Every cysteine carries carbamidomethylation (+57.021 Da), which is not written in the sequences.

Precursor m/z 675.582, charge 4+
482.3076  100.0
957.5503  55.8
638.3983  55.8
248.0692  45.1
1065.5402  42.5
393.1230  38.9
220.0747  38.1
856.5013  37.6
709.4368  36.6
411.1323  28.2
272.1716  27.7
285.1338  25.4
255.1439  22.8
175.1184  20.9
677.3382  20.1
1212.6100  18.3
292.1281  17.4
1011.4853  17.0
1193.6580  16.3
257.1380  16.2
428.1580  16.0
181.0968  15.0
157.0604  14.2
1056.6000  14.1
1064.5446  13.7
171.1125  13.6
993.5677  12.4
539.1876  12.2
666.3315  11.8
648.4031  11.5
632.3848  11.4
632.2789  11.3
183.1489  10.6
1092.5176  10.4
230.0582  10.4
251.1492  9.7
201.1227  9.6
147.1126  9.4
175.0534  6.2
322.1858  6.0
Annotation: 175.1184 = y1, 272.1716 = y2, 482.3076 = y4, 638.3983 = y6, 709.4368 = y7, 856.5013 = y8, 957.5503 = y9, 248.0692 = b2, 411.1323 = b3, 539.1876 = b4, 255.1439 = y2-NH3, 230.0582 = b2-H2O, 393.1230 = b3-H2O, 220.0747 = a2, 201.1227 = int TV, 292.1281 = int YQ
Top candidate: CSYQPTM[Oxidation]EGVHTVHVTFAGVPIPR [98%]
PTMs: oxidation on M7
Formula: C119H183N33O35S2
Theoretical neutral mass: 2698.2996 Da
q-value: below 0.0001
From protein: Filamin-A (FLNA, P21333)
Position in protein: 444-467
Protein's organism: Homo sapiens
Measured neutral mass: 2698.299 Da

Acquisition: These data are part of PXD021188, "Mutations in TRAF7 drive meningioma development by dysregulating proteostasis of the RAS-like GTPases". Species: Homo sapiens. The sample: material: primary meningeal cells; extract: tryptic digest, total proteome. Cleaved with trypsin. For these measurements the instrument was Q Exactive HF.